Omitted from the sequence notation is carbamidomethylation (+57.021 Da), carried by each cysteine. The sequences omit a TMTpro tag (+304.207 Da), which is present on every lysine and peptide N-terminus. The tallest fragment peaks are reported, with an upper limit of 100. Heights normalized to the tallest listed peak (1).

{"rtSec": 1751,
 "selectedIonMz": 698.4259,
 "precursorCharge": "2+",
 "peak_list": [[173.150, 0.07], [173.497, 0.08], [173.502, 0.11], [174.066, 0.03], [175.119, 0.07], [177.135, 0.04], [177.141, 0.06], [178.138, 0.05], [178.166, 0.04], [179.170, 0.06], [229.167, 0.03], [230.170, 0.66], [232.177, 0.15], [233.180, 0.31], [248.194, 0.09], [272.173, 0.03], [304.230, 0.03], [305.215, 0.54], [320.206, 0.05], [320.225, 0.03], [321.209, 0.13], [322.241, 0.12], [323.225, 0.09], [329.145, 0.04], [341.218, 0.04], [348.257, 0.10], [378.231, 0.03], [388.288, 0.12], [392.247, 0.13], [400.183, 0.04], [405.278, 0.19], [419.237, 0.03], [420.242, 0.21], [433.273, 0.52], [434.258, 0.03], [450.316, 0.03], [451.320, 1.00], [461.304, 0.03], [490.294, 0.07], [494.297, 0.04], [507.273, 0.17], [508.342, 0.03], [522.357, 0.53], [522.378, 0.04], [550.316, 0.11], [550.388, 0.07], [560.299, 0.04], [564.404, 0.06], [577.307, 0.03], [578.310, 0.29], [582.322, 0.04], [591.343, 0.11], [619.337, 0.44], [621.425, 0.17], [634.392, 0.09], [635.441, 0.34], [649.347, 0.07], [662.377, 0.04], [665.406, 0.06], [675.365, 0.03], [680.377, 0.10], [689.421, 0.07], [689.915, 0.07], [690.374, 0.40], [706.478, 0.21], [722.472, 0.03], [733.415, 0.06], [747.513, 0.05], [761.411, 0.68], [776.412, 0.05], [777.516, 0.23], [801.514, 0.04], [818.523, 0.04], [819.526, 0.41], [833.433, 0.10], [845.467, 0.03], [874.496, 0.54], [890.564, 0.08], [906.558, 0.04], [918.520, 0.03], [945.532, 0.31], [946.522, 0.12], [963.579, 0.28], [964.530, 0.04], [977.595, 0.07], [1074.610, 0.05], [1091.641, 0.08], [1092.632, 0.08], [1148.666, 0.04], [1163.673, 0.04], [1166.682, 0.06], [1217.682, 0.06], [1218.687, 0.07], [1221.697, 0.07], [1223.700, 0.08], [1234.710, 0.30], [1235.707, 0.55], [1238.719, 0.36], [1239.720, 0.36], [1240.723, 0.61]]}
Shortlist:
1. QGEAALAK | very high, 99%
PTMs: only the fixed ones
Theoretical neutral mass: 1394.8379 Da
Precursor error: -0.4 ppm
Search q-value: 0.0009
From protein: Mitochondrial uncoupling protein 4 (Slc25a27, Q9EPH5)
Organism: Rattus norvegicus
Residues whose order the peaks leave open: none
Interpreted peaks:
whole tag 305.215
int(GEAA) 329.145
a1+ 405.278
b1+ 433.273
y1+ 451.320
b2+ 490.294
y2+ 522.357
a3+ 591.343
b3+ 619.337
y3+ 635.441
a4+ 662.377
prec-H2O++ 689.421
prec-NH3++ 689.915
b4+ 690.374
y4+ 706.478
a5+ 733.415
b5+ 761.411
y5+ 777.516
b6+ 874.496
y6+ 906.558
b7+ 945.532
y7+ 963.579

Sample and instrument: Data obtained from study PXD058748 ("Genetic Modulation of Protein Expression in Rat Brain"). This sample is of Rattus norvegicus origin. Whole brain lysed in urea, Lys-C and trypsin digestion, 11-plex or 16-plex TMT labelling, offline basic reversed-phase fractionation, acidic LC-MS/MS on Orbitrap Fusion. Proteins were digested with trypsin. Note that the data were acquired on Orbitrap Fusion with HCD fragmentation.